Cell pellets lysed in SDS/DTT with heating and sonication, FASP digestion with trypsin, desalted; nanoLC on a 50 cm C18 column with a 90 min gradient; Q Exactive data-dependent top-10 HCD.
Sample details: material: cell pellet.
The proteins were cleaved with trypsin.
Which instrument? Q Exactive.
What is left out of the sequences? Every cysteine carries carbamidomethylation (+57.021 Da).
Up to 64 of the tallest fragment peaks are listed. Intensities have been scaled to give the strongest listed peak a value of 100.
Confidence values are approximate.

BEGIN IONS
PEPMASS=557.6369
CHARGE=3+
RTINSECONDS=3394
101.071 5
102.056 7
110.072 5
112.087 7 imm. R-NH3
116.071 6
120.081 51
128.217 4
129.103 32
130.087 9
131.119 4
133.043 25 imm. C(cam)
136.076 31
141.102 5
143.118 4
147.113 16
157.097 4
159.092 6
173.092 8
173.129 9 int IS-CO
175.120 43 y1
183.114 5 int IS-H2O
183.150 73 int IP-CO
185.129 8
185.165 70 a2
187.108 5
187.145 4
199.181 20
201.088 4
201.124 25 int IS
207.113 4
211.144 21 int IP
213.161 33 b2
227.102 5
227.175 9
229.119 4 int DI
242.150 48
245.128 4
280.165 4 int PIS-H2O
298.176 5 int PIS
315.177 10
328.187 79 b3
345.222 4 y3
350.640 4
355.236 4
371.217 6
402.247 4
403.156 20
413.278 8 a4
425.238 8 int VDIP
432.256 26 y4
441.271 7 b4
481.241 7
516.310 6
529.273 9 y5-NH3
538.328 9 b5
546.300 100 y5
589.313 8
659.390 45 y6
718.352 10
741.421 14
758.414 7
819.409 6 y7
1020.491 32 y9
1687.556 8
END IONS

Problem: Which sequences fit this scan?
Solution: IVDIPISNCINSGLR
Confidence: near certain

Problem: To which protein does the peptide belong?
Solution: Glucose-1-phosphate adenylyltransferase (HMPREF9195_01370, A0AA87TEV3, Treponema medium), residues 37 to 51.

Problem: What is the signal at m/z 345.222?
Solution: The peak at m/z 345.222 is assigned to y3, which represents the last 3 residues (GLR), charge 1+.

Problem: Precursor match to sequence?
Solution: m/z (calc) = 557.6347; error = +4.0 ppm.

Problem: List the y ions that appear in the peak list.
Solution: y1, y3, y4, y5, y6, y7 and y9.